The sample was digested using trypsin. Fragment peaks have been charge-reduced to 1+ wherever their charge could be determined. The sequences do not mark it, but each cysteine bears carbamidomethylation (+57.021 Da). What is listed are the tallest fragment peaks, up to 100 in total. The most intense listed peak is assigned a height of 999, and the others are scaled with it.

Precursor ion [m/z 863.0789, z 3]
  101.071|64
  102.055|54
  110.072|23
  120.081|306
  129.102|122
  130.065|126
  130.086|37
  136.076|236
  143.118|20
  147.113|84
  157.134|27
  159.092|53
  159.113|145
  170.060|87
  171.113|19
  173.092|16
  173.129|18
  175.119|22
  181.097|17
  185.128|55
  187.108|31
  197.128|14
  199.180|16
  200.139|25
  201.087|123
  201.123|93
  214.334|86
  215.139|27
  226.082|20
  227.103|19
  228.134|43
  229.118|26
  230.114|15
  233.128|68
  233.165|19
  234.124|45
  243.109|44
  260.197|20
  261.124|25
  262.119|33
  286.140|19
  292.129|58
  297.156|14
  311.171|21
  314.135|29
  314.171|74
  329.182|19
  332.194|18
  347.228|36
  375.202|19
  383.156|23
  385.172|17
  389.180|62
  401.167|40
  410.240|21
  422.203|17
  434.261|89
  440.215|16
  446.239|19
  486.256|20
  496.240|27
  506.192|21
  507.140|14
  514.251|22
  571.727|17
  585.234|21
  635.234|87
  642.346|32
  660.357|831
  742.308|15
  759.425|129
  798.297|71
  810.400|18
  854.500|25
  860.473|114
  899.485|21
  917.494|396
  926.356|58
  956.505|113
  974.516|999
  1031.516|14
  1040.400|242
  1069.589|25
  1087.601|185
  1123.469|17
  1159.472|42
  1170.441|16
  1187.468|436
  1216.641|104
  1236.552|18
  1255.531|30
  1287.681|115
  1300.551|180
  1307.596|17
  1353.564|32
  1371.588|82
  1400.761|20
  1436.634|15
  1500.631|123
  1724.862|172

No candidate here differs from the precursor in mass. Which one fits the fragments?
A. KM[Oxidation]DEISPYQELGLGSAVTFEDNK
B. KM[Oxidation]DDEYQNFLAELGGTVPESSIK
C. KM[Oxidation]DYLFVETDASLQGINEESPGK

The peptide is KM[Oxidation]DDEYQNFLAELGGTVPESSIK (B). Match counts for b and y ions: 1 for A, 22 for B and 1 for C.

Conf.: 0.99
Interpreted peaks: {"imm. Q": 101.071, "imm. E": 102.055, "imm. F": 120.081, "y1-H2O+": 129.102, "y1-NH3+": 130.086, "imm. Y": 136.076, "internal LG-CO": 143.118, "y1+": 147.113, "internal LA-CO": 157.134, "internal LG": 171.113, "internal AE-CO": 173.092, "internal TV-CO": 173.129, "internal LA": 185.128, "internal VP": 197.128, "internal AE": 201.087, "internal TV": 201.123, "internal PE": 227.103, "internal LGG": 228.134, "internal NF-CO": 234.124, "internal QN": 243.109, "y2+": 260.197, "internal NF": 262.119, "internal YQ": 292.129, "internal PES": 314.135, "internal LAE": 314.171, "internal LGGT": 329.182, "y3+": 347.228, "internal NFL": 375.202, "internal PESS": 401.167, "y4+": 434.261, "internal NFLA": 446.239, "b4+": 506.192, "internal M[Oxidation]DDE": 507.140, "internal PESSI": 514.251, "b9-H2O++": 585.234, "b5+": 635.234, "y6-H2O+": 642.346, "y6+": 660.357, "b12-NH3++": 742.308, "y7+": 759.425, "b6+": 798.297, "y8+": 860.473, "y9-H2O+": 899.485, "y9+": 917.494, "b7+": 926.356, "y10-H2O+": 956.505, "y10+": 974.516, "b8+": 1040.400, "y11-H2O+": 1069.589, "y11+": 1087.601, "b9-CH4SO+": 1123.469, "a9+": 1159.472, "b9-NH3+": 1170.441, "b9+": 1187.468, "y12+": 1216.641, "b10-CH4SO+": 1236.552, "y13+": 1287.681, "b10+": 1300.551, "b11-CH4SO+": 1307.596, "b11+": 1371.588, "y14+": 1400.761, "b12-CH4SO+": 1436.634, "b12+": 1500.631}